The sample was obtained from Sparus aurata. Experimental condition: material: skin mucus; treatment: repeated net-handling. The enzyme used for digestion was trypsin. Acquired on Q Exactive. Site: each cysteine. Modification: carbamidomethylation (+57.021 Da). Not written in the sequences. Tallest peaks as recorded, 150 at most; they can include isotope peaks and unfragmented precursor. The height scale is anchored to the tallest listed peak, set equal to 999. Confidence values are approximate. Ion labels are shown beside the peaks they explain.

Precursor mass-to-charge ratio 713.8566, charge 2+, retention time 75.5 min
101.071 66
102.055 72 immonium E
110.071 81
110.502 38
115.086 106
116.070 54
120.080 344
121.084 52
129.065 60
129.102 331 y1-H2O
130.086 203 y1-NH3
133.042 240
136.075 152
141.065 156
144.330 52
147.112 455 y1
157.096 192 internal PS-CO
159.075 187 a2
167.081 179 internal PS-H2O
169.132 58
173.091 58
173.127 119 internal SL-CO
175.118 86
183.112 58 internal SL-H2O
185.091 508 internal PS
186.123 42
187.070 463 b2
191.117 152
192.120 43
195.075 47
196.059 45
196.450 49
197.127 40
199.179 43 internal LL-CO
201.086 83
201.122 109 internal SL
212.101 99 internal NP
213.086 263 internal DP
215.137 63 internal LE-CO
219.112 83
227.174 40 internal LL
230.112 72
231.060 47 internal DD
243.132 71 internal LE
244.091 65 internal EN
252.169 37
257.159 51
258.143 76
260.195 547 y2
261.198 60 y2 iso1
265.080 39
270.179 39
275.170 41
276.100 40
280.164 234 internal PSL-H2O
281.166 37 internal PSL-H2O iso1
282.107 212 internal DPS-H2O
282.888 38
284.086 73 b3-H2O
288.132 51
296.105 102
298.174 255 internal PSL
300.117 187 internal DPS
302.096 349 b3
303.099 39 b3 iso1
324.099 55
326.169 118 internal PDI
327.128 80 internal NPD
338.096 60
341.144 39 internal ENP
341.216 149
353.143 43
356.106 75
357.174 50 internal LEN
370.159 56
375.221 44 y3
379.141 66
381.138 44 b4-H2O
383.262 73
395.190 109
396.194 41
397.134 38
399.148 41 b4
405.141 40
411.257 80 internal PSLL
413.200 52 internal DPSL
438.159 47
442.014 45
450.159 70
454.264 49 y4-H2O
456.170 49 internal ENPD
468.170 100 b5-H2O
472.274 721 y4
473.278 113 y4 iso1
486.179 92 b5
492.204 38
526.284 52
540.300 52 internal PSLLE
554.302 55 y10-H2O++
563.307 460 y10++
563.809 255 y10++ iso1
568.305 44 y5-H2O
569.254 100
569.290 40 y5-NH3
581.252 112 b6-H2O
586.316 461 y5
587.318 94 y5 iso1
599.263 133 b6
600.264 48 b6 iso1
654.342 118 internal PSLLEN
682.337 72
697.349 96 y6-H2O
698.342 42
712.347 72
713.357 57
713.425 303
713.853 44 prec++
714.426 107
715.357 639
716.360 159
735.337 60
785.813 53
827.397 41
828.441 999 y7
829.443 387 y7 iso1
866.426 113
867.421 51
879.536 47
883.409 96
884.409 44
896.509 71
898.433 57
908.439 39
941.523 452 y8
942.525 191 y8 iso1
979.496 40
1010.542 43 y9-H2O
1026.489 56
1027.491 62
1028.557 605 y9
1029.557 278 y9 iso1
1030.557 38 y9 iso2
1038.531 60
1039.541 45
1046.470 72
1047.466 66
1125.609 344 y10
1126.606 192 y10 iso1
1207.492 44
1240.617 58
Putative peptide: ADDPSLLENPDIK (99%)
Modified residues: none
Elemental formula: C61H99N15O24
Mass error: -0.1 ppm
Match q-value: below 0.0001
From protein: aldose reductase (AKR1B1, A0A671YI04)
Residues: 239-251
Organism: Sparus aurata
Order taken from the database: A1-D2, L7-E8